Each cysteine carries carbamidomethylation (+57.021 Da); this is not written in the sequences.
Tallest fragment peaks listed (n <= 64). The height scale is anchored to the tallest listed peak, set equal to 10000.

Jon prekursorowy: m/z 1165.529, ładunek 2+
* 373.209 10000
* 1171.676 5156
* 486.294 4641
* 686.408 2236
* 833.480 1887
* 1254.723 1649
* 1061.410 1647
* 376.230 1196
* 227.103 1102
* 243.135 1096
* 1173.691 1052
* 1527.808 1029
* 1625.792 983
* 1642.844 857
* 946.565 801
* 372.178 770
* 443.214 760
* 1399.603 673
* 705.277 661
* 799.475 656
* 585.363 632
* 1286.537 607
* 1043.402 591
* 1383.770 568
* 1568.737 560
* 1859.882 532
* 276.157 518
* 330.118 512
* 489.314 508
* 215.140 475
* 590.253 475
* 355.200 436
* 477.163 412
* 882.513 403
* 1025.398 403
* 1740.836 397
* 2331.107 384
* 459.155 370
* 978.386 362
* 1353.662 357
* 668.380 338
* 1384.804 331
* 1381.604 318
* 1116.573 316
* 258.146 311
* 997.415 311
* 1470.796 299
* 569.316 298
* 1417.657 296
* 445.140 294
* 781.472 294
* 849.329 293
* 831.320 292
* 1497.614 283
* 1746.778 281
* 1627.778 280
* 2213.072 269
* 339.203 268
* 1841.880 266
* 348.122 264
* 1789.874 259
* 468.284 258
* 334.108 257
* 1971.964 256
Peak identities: 276.157: y2 +EK, 373.209: y3 +P, 486.294: y4 +L, 585.363: y5 +V, 686.408: y6 +T, 833.480: y7 +F, 946.565: y8 +L, 1171.676: y10 +PQ, 1625.792: y14, 243.135: b2 +IE, 372.178: b3 +E, 443.214: b4 +A, 590.253: b5 +M(+15.99), 705.277: b6 +D, 849.329: b8 +GS, 258.146: y2-H2O, 355.200: y3-H2O, 468.284: y4-H2O, 1254.723: y11-H3PO4, 1383.770: y12-H3PO4, 1470.796: y13-H3PO4, 1527.808: y14-H3PO4, 1642.844: y15-H3PO4, 1789.874: y16-H3PO4, 831.320: b8-H2O, 1061.410: b10-H3PO4, 1286.537: b12-H3PO4, 1399.603: b13-H3PO4, 1746.778: b16-H3PO4, 1859.882: b17-H3PO4, 215.140: a2, 227.103: internal PE, 334.108: internal AM(+15.99)D, 339.203: internal PQL, 348.122: internal EAM(+15.99), 477.163: internal EEAM(+15.99)
Likeliest peptide: IEEAM(+15.99)DGSET(+79.97)PQLFTVLPEK
Match probability: 0.98
Alternative assignments: none found
Cleavages seen: 14 of 19
Protein: Splicing factor 3B subunit 2 (SF3B2, Q13435)
Species: Homo sapiens
Observed mass: 2329.043 Da
Order not shown by the fragments: I1-E2, G7-S8, E9-T10, P11-Q12, E19-K20

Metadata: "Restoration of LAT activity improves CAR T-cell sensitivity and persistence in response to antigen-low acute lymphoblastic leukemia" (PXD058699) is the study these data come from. Taxon: Homo sapiens. The digest was prepared with trypsin. The peptides were measured on Q Exactive HF-X. Fragment peaks have been charge-reduced to 1+ wherever their charge could be determined.